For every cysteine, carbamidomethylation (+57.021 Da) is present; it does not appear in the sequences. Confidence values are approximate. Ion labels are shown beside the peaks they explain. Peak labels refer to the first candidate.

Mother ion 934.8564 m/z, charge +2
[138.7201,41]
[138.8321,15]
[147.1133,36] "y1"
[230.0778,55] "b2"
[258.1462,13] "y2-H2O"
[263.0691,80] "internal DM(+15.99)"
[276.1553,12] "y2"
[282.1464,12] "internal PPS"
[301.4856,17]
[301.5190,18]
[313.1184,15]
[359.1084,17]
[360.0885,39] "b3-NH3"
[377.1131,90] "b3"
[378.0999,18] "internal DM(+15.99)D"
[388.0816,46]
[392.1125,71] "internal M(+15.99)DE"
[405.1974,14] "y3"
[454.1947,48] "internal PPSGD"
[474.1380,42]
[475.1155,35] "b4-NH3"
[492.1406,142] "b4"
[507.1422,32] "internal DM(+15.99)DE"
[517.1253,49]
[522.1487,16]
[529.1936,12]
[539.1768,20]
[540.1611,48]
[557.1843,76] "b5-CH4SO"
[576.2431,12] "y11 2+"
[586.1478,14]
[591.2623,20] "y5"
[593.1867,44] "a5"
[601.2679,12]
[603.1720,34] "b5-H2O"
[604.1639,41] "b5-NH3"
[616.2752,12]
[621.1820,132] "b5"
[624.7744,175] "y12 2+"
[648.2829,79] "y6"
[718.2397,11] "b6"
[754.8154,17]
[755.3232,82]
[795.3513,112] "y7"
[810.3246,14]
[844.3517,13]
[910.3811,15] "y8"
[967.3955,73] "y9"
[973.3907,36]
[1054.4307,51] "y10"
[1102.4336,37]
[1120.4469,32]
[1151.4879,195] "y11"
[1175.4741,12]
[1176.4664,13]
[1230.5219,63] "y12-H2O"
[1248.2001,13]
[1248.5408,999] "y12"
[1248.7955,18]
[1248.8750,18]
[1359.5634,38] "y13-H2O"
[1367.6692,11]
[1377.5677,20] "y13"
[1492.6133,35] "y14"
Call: NDM(+15.99)DEPPSGDFGGEEEK (99%)
Theoretical neutral mass: 1867.7054 Da | Error: -3.8 ppm | Intensity explained: 80% | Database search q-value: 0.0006 | Source protein: Chromodomain-helicase-DNA-binding protein 4 (CHD4, A0A8V0ZGB8) | Protein positions: 572-588

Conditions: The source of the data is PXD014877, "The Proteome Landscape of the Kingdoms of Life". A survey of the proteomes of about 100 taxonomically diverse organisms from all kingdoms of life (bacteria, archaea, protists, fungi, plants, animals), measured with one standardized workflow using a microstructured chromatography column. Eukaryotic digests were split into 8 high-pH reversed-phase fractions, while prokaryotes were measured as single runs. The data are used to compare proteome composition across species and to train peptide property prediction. Recorded for this sample: organism: Gallus gallus; fraction: high-pH fraction 7. Digest: trypsin. MS/MS on Q Exactive, fragmentation by HCD.